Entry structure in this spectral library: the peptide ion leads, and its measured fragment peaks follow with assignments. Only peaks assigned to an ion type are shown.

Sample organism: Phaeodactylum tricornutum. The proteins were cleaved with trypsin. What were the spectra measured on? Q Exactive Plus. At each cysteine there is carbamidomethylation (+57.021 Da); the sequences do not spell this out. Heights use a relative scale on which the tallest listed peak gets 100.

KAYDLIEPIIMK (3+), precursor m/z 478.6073
add_peak(591.31, 100) (b5)
add_peak(129.10, 73) (y1-H2O)
add_peak(601.37, 70) (y5)
add_peak(102.06, 66) (Imm-E)
add_peak(147.11, 62) (y1)
add_peak(391.24, 52) (y3)
add_peak(278.15, 51) (y2)
add_peak(324.23, 38) (internal-PII)
add_peak(130.09, 29) (y1-NH3)
add_peak(712.40, 29) (y6-H2O)
add_peak(704.39, 29) (b6)
add_peak(136.08, 25) (Imm-Y)
add_peak(301.19, 23) (y5²⁺)
add_peak(350.13, 22) (internal-AYD)
add_peak(730.41, 21) (y6)
add_peak(504.32, 20) (y4)
add_peak(563.32, 19) (a5)
add_peak(363.20, 18) (b3)
add_peak(183.11, 16) (b2-NH3)
add_peak(460.22, 15) (b4-H2O)
Confidence in the match: 99%

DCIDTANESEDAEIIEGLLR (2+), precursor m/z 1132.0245
add_peak(276.06, 100) (b2)
add_peak(458.31, 45) (y4)
add_peak(587.35, 45) (y5)
add_peak(175.12, 39) (y1)
add_peak(1344.70, 39) (y12)
add_peak(700.44, 38) (y6)
add_peak(813.52, 32) (y7)
add_peak(1587.79, 32) (y14)
add_peak(1013.61, 27) (y9)
add_peak(288.20, 20) (y2)
add_peak(1257.66, 17) (y11)
add_peak(389.15, 15) (b3)
add_peak(1658.81, 15) (y15)
add_peak(1456.73, 15) (y13-NH3)
add_peak(942.57, 14) (y8)
add_peak(1128.63, 13) (y10)
add_peak(244.09, 8) (internal-NE)
add_peak(504.18, 7) (b4)
add_peak(1759.88, 7) (y16)
add_peak(171.11, 7) (internal-GL)
add_peak(330.16, 7) (internal-IDT)
add_peak(274.12, 7) (internal-CI)
add_peak(658.25, 7) (b6-H2O)
add_peak(605.22, 7) (b5)
Confidence in the match: 99%

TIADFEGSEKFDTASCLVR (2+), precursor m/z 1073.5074
add_peak(187.14, 100) (a2)
add_peak(1469.70, 98) (y13)
add_peak(1068.51, 93) (y9)
add_peak(806.42, 78) (y7)
add_peak(921.44, 69) (y8)
add_peak(215.14, 66) (b2)
add_peak(175.12, 60) (y1)
add_peak(1196.60, 58) (y10)
add_peak(873.41, 55) (y15²⁺)
add_peak(966.94, 54) (y17²⁺+i)
add_peak(1598.74, 44) (y14)
add_peak(966.44, 39) (y17²⁺)
add_peak(401.20, 37) (b4)
add_peak(931.43, 25) (y16²⁺+i)
add_peak(705.36, 25) (y6)
add_peak(1931.87, 21) (y17)
add_peak(1325.65, 20) (y11)
add_peak(634.33, 19) (y5)
add_peak(334.14, 18) (internal-ADF)
add_peak(277.12, 18) (internal-FE)
add_peak(930.92, 18) (y16²⁺)
add_peak(286.17, 17) (b3)
add_peak(1064.50, 17) (prec-H2O²⁺)
add_peak(735.86, 17) (y13²⁺+i)
add_peak(1860.83, 16) (y16)
add_peak(735.36, 15) (y13²⁺)
add_peak(1745.83, 14) (y15)
add_peak(530.26, 14) (b5-H2O)
add_peak(1340.60, 8) (b12)
add_peak(263.10, 8) (internal-DF)
add_peak(547.31, 8) (y4)
Confidence in the match: 99%

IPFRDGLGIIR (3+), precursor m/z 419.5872
add_peak(572.33, 100) (y10²⁺)
add_peak(175.12, 70) (y1)
add_peak(523.81, 56) (y9²⁺)
add_peak(120.08, 45) (Imm-F)
add_peak(458.31, 22) (y4)
add_peak(288.20, 17) (y2)
add_peak(563.82, 12) (y10-NH3²⁺)
add_peak(628.41, 12) (y6)
add_peak(381.89, 12) (y10³⁺)
add_peak(88.04, 12) (Imm-D)
add_peak(245.13, 11) (internal-PF)
add_peak(217.13, 10) (internal-PF-CO)
add_peak(158.09, 9) (y1-NH3)
add_peak(450.27, 9) (y8²⁺)
add_peak(271.17, 9) (y2-NH3)
add_peak(856.47, 8) (b8)
add_peak(112.09, 7) (Imm-R-NH3)
Confidence in the match: 99%